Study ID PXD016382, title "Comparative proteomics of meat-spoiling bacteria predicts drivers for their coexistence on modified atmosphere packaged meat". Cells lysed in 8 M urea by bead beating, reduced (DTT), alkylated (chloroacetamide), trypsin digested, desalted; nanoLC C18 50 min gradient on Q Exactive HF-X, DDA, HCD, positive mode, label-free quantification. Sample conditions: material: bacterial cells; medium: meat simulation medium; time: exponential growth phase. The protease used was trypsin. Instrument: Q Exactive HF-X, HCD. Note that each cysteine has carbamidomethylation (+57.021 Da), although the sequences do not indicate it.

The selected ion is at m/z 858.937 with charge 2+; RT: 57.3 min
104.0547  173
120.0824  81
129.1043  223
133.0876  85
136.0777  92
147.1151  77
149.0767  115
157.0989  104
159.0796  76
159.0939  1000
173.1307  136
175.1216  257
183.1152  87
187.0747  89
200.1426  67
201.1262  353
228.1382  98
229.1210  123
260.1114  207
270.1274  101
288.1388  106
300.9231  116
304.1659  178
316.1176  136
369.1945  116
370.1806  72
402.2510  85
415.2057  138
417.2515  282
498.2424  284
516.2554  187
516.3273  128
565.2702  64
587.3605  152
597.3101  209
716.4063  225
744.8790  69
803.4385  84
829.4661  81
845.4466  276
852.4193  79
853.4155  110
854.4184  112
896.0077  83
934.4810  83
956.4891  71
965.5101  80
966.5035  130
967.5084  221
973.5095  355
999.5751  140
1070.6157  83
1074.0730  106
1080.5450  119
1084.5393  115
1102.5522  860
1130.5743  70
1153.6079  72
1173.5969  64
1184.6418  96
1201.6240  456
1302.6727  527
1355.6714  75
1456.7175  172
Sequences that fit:
1) N(+0.98)LWTVEQEEAVIER (prob. 0.99)
Modified residues: deamidation on N1 | Monoisotopic mass: 1715.8366 Da | Cleavages seen: 11 of 13 | Species: Brochothrix thermosphacta | Measured neutral mass: 1715.859 Da
Fragment matches:
m/z 175.1216: y1
m/z 304.1659: y2
m/z 417.2515: y3
m/z 587.3605: y5
m/z 716.4063: y6
m/z 845.4466: y7
m/z 973.5095: y8
m/z 1102.5522: y9
m/z 1201.6240: y10
m/z 1302.6727: y11
m/z 744.8790: y12^2
m/z 229.1210: b2
m/z 415.2057: b3
m/z 516.2554: b4
m/z 956.4891: y8-17
m/z 1084.5393: y9-18
m/z 498.2424: b4-18
m/z 597.3101: b5-18
m/z 854.4184: b7-18
m/z 201.1262: a2
m/z 270.1274: int. WT-18
m/z 288.1388: int. WT
m/z 159.0939: Imm-W